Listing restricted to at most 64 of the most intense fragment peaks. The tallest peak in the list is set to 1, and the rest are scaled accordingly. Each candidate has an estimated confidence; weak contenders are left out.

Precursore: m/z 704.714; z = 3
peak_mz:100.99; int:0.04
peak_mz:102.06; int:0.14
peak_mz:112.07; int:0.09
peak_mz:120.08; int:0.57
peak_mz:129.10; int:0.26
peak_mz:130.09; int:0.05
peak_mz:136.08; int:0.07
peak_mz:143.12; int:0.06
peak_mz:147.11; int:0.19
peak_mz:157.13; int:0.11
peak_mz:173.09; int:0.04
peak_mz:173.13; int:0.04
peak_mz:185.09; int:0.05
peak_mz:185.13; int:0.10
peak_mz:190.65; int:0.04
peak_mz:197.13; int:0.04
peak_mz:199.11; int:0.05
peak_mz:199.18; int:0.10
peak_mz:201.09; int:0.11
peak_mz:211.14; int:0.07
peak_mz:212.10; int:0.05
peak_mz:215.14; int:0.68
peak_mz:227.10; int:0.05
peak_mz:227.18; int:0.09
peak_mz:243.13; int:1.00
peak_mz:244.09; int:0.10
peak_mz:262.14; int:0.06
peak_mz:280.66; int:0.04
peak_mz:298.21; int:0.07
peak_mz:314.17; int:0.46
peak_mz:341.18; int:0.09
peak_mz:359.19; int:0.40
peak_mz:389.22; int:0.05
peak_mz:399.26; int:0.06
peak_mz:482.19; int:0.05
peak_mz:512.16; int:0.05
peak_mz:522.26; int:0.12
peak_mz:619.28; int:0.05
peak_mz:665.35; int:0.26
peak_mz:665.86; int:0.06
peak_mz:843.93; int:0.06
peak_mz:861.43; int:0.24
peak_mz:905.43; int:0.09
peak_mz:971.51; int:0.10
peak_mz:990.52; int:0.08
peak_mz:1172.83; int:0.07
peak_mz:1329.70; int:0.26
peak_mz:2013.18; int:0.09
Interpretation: IEALIENPSGVKPIEYPDK
ID confidence: 0.90
Bonds covered: 8 of 18
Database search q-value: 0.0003
Protein match: DNA ligase (ligA, S5ZVM5)
Position in protein: 367-385
Residues the ladder does not order: I1-E2, L4-N7, P8-K12, P13-E15
Matched peaks: 147.11: y1, 262.14: y2, 359.19: y3, 522.26: y4, 861.43: y7, 1329.70: y12, 665.35: y12++, 243.13: b2, 314.17: b3, 129.10: y1-H2O, 130.09: y1-NH3, 341.18: y3-H2O, 971.51: y8-H2O, 665.86: b13-H2O++, 215.14: a2, 157.13: int. AL-CO, 173.09: int. EA-CO, 185.09: int. PS, 185.13: int. AL, 199.18: int. LI-CO, 201.09: int. EA, 211.14: int. PI, 212.10: int. NP, 227.18: int. LI, 244.09: int. EN, 298.21: int. ALI, 102.06: E immonium, 136.08: Y immonium

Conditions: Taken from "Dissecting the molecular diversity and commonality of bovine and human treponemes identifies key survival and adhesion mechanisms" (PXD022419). Experimental condition: organism: Treponema pedis; material: cell pellet. The proteins underwent trypsin digestion. The mass spectrometer was Q Exactive.